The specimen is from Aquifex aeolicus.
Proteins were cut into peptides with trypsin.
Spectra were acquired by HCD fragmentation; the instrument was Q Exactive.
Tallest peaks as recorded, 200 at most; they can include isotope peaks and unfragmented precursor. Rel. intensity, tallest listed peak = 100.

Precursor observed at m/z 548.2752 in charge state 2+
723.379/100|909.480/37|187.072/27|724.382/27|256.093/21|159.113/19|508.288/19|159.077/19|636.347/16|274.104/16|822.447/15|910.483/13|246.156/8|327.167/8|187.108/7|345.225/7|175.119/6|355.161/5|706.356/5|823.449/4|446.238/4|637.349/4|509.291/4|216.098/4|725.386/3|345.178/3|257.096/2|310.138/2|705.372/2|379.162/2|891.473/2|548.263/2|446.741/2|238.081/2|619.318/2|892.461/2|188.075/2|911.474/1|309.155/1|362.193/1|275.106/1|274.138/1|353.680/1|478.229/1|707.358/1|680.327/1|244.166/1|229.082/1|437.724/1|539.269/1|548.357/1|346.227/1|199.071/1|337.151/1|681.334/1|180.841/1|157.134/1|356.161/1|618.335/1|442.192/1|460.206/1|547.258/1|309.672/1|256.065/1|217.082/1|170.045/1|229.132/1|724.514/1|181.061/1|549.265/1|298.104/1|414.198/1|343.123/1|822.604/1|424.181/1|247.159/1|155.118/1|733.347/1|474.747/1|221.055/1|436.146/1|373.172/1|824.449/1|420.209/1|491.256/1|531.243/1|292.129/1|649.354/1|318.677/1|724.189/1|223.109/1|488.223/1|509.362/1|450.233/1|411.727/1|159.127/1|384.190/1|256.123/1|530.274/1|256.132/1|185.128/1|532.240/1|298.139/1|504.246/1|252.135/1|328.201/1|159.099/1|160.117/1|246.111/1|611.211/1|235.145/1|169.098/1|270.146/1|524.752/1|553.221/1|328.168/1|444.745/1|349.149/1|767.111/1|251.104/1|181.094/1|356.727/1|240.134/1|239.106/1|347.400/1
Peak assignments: 175.12 = y1 | 246.16 = y2 | 345.23 = y3 | 508.29 = y4 | 636.35 = y5 | 318.68 = y5++ | 723.38 = y6 | 362.19 = y6++ | 822.45 = y7 | 411.73 = y7++ | 909.48 = y8 | 187.07 = b2 | 274.10 = b3 | 373.17 = b4 | 460.21 = b5 | 229.13 = y2-NH3 | 328.20 = y3-NH3 | 619.32 = y5-NH3 | 705.37 = y6-H2O | 706.36 = y6-NH3 | 353.68 = y6-NH3++ | 891.47 = y8-H2O | 892.46 = y8-NH3 | 446.24 = y8-H2O++ | 256.09 = b3-H2O | 355.16 = b4-H2O | 442.19 = b5-H2O | 159.08 = a2 | 246.11 = a3 | 345.18 = a4 | 539.27 = prec-H2O++ | 159.11 = internal-SV-CO | 169.10 = internal-SV-H2O | 187.11 = internal-SV | 199.07 = internal-ES-H2O | 216.10 = internal-SQ | 217.08 = internal-ES | 256.13 = internal-SVS-H2O | 274.14 = internal-SVS | 292.13 = internal-QY | 379.16 = internal-SQY | 478.23 = internal-VSQY | 160.12 = internal-SV-CO isotope | 188.08 = b2 isotope | 247.16 = y2 isotope | 257.10 = b3-H2O isotope | 275.11 = b3 isotope | 346.23 = y3 isotope | 356.16 = b4-H2O isotope | 446.74 = y8-H2O++ isotope | 509.29 = y4 isotope | 637.35 = y5 isotope | 707.36 = y6-NH3 isotope | 724.38 = y6 isotope | 725.39 = y6 2nd isotope | 823.45 = y7 isotope | 824.45 = y7 2nd isotope | 910.48 = y8 isotope
Top candidate: GESVSQYVAR
P(correct): 99%
Modifications: none
Formula: C46H74N14O17
Matched intensity: 88%
Cleavages seen: 8 of 9
Protein match: Thiamine-binding protein domain-containing protein (aq_2067, O67847)
Residues: 60-69
Order not shown by the fragments: G1-E2